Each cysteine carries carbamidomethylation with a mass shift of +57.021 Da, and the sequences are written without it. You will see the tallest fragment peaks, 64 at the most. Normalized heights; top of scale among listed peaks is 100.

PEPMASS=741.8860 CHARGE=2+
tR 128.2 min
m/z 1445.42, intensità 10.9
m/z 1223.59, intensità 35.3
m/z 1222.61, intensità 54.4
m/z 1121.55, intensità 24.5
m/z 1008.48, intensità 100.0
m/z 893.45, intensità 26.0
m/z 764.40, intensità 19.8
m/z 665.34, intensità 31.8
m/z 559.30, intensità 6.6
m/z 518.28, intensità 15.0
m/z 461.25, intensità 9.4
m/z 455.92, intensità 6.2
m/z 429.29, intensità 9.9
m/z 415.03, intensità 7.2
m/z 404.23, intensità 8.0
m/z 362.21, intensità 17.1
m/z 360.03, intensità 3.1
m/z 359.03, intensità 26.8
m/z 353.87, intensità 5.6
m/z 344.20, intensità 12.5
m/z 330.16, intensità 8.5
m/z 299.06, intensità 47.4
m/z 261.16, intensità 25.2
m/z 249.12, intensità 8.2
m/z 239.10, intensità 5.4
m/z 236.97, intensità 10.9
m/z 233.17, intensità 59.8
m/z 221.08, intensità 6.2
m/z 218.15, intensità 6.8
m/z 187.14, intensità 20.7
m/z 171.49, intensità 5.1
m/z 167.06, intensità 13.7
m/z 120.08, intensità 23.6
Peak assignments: 218.15: y2 +AK | 404.23: y3 +W | 461.25: y4 +G | 518.28: y5 +G | 665.34: y6 +F | 764.40: y7 +V | 893.45: y8 +E | 1008.48: y9 +D | 1121.55: y10 +I | 1222.61: y11 +T | 261.16: b2 +LF | 362.21: b3 +T | 344.20: b3-H2O | 233.17: a2 | 249.12: internal FT | 330.16: internal TID | 120.08: F immonium
Peptide matches:
#1 LFTIDEVFGGWAK, 0.99
PTMs: none; Precursor mass error: +1.3 ppm; Share of listed intensity explained: 67%; Backbone bonds with an ion: 10 of 12; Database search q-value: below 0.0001; Order taken from the database: L1-F2, A12-K13

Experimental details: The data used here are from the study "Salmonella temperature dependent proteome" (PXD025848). The sample was taken from Salmonella enterica subsp. enterica serovar Typhimurium str. 14028S. Sample conditions: strain: 14028s (NCTC 12023); genotype: wild type; material: whole cell lysate; treatment: growth temperature 20 °C; medium: LB medium. Proteolytic enzyme: trypsin. Recorded on Q Exactive.